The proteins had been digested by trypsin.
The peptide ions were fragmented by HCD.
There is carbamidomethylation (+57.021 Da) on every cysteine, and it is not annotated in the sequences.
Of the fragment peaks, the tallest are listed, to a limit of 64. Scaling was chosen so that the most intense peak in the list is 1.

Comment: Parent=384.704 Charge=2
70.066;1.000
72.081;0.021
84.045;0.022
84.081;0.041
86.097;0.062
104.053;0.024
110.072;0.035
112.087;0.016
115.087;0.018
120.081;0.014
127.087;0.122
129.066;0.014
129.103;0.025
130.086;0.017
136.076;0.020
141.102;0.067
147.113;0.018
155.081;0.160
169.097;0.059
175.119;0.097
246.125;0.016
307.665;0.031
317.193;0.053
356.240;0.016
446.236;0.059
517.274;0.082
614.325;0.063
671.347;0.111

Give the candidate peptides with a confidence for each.
PGPAEAAR, very high

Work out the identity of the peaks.
y1: 175.119
y3: 317.193
y4: 446.236
y5: 517.274
y6: 614.325
y6++: 307.665
y7: 671.347
b2: 155.081
a2: 127.087
int PA-CO: 141.102
int PA: 169.097
immonium P: 70.066
immonium E-H2O: 84.045
immonium R-NH3: 112.087